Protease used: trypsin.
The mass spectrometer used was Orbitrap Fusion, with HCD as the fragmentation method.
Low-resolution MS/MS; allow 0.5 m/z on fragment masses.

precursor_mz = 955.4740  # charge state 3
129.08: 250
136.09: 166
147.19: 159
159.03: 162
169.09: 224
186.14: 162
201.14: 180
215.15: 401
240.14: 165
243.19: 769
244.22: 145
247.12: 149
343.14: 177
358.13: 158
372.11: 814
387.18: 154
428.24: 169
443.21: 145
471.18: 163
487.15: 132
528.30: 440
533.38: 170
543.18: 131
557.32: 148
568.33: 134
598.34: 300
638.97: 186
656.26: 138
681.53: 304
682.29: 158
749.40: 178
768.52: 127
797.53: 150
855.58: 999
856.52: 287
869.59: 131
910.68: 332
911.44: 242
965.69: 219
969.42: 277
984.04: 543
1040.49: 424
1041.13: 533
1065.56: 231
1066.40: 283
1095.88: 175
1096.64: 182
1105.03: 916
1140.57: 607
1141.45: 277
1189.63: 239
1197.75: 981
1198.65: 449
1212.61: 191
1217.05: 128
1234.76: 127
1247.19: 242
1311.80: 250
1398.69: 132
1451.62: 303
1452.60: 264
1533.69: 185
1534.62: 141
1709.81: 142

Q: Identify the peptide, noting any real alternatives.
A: {"LEEVNAELEQPDVWNEPERAQALGK": 0.99}

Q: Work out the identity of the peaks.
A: y1 147.19, y9 969.42, y11 1212.61, y12 1398.69, y13++ 749.40, y15 1709.81, y15++ 855.58, y17++ 984.04, y18++ 1040.49, y19++ 1105.03, y20++ 1140.57, y21++ 1197.75, y22++ 1247.19, y23++ 1311.80, b2 243.19, b3 372.11, b4 471.18, b6 656.26, y1-H2O 129.08, y2-H2O 186.14, b5-NH3 568.33, a2 215.15, a4 443.21, a5 557.32, Imm-W 159.03